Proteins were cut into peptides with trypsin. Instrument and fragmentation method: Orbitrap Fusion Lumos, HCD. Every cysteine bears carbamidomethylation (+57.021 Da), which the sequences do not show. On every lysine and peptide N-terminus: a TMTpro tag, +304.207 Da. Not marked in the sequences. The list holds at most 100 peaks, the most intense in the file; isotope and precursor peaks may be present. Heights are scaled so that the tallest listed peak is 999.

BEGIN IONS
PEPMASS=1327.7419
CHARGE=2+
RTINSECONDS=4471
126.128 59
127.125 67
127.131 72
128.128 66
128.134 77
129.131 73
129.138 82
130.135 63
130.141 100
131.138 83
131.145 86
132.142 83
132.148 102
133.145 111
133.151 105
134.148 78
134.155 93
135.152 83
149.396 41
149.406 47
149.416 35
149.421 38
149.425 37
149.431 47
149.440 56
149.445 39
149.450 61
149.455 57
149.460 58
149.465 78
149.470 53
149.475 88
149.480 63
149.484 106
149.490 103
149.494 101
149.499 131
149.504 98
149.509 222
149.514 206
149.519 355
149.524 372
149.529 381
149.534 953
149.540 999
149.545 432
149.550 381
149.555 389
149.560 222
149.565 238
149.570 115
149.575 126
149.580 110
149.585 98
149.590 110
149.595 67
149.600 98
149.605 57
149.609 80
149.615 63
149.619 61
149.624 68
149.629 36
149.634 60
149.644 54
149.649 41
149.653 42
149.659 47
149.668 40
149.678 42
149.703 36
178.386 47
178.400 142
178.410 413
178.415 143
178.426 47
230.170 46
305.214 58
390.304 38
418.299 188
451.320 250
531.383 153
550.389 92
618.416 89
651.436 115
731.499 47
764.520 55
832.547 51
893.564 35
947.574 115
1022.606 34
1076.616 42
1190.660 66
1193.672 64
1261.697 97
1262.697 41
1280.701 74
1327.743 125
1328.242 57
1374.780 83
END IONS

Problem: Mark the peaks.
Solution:
126.13	tag reporter
127.13	tag reporter
127.13	tag reporter
128.13	tag reporter
128.13	tag reporter
129.13	tag reporter
129.14	tag reporter
130.14	tag reporter
130.14	tag reporter
131.14	tag reporter
131.15	tag reporter
132.14	tag reporter
132.15	tag reporter
133.15	tag reporter
133.15	tag reporter
134.15	tag reporter
134.16	tag reporter
135.15	tag reporter
305.21	tag ion
390.30	a1
418.30	b1
451.32	y1
531.38	b2
550.39	y2
618.42	b3
651.44	y3
731.50	b4
764.52	y4
832.55	b5
893.56	y5
947.57	b6
1022.61	y6
1076.62	b7
1190.66	b8
1193.67	y8
1261.70	b9
1262.70	b9 iso1
1280.70	y9
1327.74	parent++
1328.24	parent++ iso1
1374.78	b10

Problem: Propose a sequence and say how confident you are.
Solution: LISLTDENALSGNEELTVK
P(correct): 99%

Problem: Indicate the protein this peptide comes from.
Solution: Endoplasmin (HSP90B1, P14625), residues 117 to 135.

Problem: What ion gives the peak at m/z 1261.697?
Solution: m/z 1261.697 is assigned as b9, that is, the first 9 residues (LISLTDENA), charge 1+.

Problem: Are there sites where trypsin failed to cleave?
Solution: None were missed.

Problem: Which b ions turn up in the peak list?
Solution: b1, b2, b3, b4, b5, b6, b7, b8, b9 and b10.